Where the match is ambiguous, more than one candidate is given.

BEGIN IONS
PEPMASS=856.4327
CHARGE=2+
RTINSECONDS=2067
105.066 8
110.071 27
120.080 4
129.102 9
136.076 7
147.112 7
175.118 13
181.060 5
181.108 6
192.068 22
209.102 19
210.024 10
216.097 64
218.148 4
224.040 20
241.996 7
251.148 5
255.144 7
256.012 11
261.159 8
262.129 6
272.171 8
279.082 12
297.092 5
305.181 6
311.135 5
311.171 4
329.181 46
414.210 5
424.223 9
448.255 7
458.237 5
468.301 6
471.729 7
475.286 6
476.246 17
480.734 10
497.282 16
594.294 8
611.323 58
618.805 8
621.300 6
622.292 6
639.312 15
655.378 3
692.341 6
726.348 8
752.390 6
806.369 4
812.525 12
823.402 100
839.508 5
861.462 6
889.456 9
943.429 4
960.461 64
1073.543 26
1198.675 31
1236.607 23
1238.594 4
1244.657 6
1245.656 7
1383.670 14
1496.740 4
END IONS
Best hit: SQLFYIHPDNPQPR [99%]
Modifications: none | Intensity explained: 72% | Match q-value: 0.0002 | Residues whose order the peaks leave open: S1-Q2, P11-Q12
Fragment annotation: y1 (175.118); y2 (272.171); y4 (497.282); y5 (611.323); y6 (726.348); y7 (823.402); y8 (960.461); y8^2 (480.734); y9 (1073.543); y10 (1236.607); y10^2 (618.805); y11 (1383.670); y11^2 (692.341); b2 (216.097); b3 (329.181); b4 (476.246); b5 (639.312); b6 (752.390); b7 (889.456); y2-17 (255.144); y5-17 (594.294); y7-17 (806.369); y8-17 (943.429); y8-18^2 (471.729); b3-18 (311.171); b4-18 (458.237); b5-18 (621.300); a4 (448.255); a7 (861.462); internal-IH (251.148); internal-LF (261.159); internal-FY (311.135); internal-YIH (414.210); internal-LFY (424.223); immonium H (110.071); immonium F (120.080); immonium Y (136.076)

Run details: Digest: trypsin. Measured on Q Exactive HF.